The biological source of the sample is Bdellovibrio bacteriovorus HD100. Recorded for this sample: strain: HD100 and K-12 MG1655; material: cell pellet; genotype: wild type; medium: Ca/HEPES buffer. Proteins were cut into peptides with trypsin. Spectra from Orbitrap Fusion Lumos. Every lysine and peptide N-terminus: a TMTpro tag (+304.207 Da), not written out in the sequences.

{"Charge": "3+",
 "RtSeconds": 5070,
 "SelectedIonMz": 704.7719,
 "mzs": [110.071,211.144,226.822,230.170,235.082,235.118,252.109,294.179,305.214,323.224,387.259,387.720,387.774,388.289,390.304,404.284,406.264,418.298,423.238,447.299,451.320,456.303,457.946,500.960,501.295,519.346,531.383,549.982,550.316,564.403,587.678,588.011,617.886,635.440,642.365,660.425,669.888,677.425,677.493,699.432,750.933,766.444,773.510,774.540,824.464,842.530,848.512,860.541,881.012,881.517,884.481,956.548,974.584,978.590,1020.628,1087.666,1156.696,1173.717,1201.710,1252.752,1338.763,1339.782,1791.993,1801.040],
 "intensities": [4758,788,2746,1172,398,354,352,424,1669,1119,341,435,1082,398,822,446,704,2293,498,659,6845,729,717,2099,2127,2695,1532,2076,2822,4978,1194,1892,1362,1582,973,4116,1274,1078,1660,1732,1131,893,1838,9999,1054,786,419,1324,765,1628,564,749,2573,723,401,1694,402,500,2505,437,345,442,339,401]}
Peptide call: LLELSNLNHPLLK - 99%
Molecular formula: C85[13C]14H168N20[15N]4O25; Monoisotopic mass: 2111.2964 Da; Mass error: -1.2 ppm; Explained intensity: 58%; Bonds covered: 12 of 12; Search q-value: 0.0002; Protein match: Membrane protein containing HD superfamily hydrolase domain (Bd1486, Q6MMY4)
What each peak is:
451.320  y1
564.403  y2
677.493  y3
774.540  y4
387.774  y4 2+
456.303  y5 2+
418.298  b1
531.383  b2
660.425  b3
773.510  b4
860.541  b5
974.584  b6
1087.666  b7
1201.710  b8
1338.763  b9
669.888  b9 2+
842.530  b5-H2O
766.444  b11-NH3 2+
390.304  a1
1173.717  a8
211.144  int. PL
235.118  int. HP
252.109  int. NH
110.071  imm. H
305.214  whole tag